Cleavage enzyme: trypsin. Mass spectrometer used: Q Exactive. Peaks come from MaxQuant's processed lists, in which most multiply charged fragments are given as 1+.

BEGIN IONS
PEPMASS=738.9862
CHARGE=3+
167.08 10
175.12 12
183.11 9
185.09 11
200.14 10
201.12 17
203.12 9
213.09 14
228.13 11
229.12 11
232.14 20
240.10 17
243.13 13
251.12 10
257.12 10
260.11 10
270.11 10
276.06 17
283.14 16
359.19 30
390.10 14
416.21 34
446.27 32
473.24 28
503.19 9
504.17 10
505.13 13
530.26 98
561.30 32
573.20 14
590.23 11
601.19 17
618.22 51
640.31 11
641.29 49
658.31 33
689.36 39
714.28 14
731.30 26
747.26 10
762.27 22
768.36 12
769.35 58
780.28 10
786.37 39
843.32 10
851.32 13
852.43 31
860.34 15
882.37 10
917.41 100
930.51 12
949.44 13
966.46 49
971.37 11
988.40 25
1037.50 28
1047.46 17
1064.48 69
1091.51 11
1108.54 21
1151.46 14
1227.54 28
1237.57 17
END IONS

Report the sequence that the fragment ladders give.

The precursor, m/z 738.9862 with charge state 3+, has neutral mass 2213.937 Da.

Reading from the C-terminal end, the y series starts at water plus a proton (19.018):
y 359.19: +340.17 = a stretch of undetermined residues
y 416.21: +57.02 = G
y 473.24: +57.03 = G
y 530.26: +57.02 = G
y 658.31: +128.05 = Q
y 786.37: +128.06 = Q
y 917.41: +131.04 = M
y 1064.48: +147.07 = F
y 1227.54: +163.06 = Y
Gap from the last y ion to MH+: 987.40 = a stretch of undetermined residues

In the b series, reading runs from the N-terminus and begins at a proton (1.007):
b2 229.12: +228.11 = possibly D + L/I, or E + V, or M + P (order not shown)
b4 504.17: +275.05 = possibly C(+57.02) + D (order not shown)
b5 618.22: +114.05 = N
b6 731.30: +113.08 = L/I
b7 860.34: +129.04 = E
b8 988.40: +128.06 = Q
b9 1151.46: +163.06 = Y

So far the sequence reads [gap 228.11][gap 275.05]NLEQYFMQQGGG[gap 340.17], with masses in place of the unread parts. Read L as L or I.

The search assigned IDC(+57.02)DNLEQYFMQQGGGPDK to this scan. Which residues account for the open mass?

The gap of 228.11 is ID, calculated 228.111.
The gap of 275.05 is C(+57.02)D, calculated 275.058.
The gap of 340.17 is PDK, calculated 340.175.
Calculated mass 2213.936 Da; observed 2213.937 Da.

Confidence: very strong, 99%
Peaks accounted for: 185.09 int(PD-CO), 200.14 int(NL-CO), 201.12 a2, 213.09 int(PD), 228.13 int(NL), 229.12 b2, 243.13 int(LE), 257.12 int(QQ), 260.11 int(MQ), 270.11 int(GPD), 276.06 int(DC(+57.02)), 359.19 y3, 416.21 y4, 473.24 y5, 503.19 int(C(+57.02)DNL), 504.17 b4, 530.26 y6, 590.23 a5, 601.19 b5-NH3, 618.22 b5, 640.31 y7-H2O, 641.29 y7-NH3, 658.31 y7, 714.28 b6-NH3, 731.30 b6, 768.36 y8-H2O, 769.35 y8-NH3, 786.37 y8, 843.32 b7-NH3, 860.34 b7, 917.41 y9, 971.37 b8-NH3, 988.40 b8, 1047.46 y10-NH3, 1064.48 y10, 1151.46 b9, 1227.54 y11